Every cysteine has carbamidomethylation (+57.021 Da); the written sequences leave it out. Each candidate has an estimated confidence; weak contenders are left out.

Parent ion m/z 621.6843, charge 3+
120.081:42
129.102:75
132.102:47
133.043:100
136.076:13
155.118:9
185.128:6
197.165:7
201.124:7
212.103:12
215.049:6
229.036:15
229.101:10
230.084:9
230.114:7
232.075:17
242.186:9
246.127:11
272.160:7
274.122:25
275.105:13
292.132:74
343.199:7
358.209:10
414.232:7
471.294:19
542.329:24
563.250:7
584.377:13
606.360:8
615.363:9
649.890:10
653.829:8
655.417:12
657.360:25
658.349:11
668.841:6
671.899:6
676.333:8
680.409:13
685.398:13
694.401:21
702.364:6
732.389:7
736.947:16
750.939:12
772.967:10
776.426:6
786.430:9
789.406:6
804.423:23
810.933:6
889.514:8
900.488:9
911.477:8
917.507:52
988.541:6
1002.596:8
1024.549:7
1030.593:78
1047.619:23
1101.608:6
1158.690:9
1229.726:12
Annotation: {"y1 +L": 132.102, "y2 +C": 292.132, "b2 +KI": 242.186, "b5 +SVN": 542.329, "b6 +D": 657.360, "b7 +F": 804.423, "b8 +I": 917.507, "b9 +I": 1030.593, "b10 +K": 1158.690, "b11 +A": 1229.726, "b11 2+": 615.363, "b13 2+ +SA": 694.401, "b14 2+ +L": 750.939, "y2-H2O": 274.122, "b8-NH3": 900.488, "b11-H2O 2+": 606.360, "b13-H2O 2+": 685.398, "a7": 776.426, "a8": 889.514, "a9": 1002.596, "internal-AL": 185.128, "internal-IS": 201.124, "internal-ASA-H2O": 212.103, "internal-ASA": 230.114, "internal-AC": 232.075, "internal-SAL": 272.160, "internal-ASAL": 343.199, "internal-KASA": 358.209, "internal-ISVN": 414.232, "immonium F": 120.081, "immonium C(cam)": 133.043}
Rank 1: KISVNDFIIKASALACL, 0.99
Molecular formula: C84H143N21O24S; Calculated mass: 1862.0336 Da; Share of listed intensity explained: 64%; Bonds covered: 12 of 16; Precursor neutral mass: 1862.031 Da; Order not fixed by the main ion series: K1-I2, S3-N5, S12-A13

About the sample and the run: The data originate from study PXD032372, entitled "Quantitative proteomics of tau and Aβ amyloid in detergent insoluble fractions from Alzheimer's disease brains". The sample material stems from Homo sapiens. Sample conditions: material: frontal cortex; clinical group: Alzheimer's disease. Protease used: Lys-N. Instrument: Orbitrap Eclipse, HCD.